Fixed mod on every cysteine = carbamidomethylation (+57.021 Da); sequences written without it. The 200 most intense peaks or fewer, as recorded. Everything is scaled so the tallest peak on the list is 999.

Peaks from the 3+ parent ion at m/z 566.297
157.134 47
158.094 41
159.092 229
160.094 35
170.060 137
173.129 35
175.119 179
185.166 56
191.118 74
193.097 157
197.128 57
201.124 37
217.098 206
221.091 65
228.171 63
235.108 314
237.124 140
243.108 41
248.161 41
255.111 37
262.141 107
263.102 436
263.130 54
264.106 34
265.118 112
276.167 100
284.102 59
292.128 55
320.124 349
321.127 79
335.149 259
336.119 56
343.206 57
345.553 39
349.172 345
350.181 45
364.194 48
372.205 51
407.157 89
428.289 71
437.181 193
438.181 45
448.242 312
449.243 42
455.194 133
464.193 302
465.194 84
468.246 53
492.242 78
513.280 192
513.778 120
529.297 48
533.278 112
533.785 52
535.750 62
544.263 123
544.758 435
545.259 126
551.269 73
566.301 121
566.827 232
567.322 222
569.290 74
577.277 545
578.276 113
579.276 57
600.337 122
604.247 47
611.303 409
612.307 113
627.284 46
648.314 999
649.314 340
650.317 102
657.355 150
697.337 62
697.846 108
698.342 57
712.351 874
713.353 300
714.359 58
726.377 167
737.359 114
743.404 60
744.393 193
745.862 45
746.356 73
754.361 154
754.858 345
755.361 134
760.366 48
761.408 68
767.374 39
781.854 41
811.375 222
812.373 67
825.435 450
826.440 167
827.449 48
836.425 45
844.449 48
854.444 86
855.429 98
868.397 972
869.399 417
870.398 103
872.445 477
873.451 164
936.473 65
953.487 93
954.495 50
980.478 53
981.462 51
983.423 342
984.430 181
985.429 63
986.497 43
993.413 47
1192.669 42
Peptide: KVSLGDGSQITYVSDK
How sure: 0.99
Also possible: nothing close
Mods: none | Molecular formula: C73H121N19O27 | Theoretical neutral mass: 1695.8679 Da | Share of listed intensity explained: 29% | Bonds covered: 11 of 15 | Protein match: Uncharacterized protein (aq_374, O66697) | Order taken from the database: K1-V2, S3-L4, G5-D6, D15-K16
Peaks accounted for: 228.171 is b2, 262.141 is y2, 349.172 is y3, 428.289 is b4, 448.242 is y4, 449.243 is y4 isotope, 468.246 is y8-H2O 2+, 566.301 is p 3+, 600.337 is b6, 611.303 is y5, 612.307 is y5 isotope, 657.355 is b7, 712.351 is y6, 713.353 is y6 isotope, 714.359 is y6 2nd isotope, 726.377 is b8-H2O, 744.393 is b8, 767.374 is b15-NH3 2+, 825.435 is y7, 826.440 is y7 isotope, 827.449 is y7 2nd isotope, 844.449 is a9, 854.444 is b9-H2O, 855.429 is b9-NH3, 872.445 is b9, 873.451 is b9 isotope, 936.473 is y8-NH3, 953.487 is y8, 954.495 is y8 isotope

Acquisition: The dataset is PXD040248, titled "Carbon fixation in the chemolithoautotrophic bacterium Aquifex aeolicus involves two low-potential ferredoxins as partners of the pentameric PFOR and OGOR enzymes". The sample was sourced from Aquifex aeolicus. Sample details: strain: VF5; material: cells; medium: SME mineral medium with H2/CO2 and thiosulfate; time: late exponential phase; extract: soluble fraction. The peptides come from proteins digested with trypsin. Spectra from Q Exactive, fragmentation method HCD.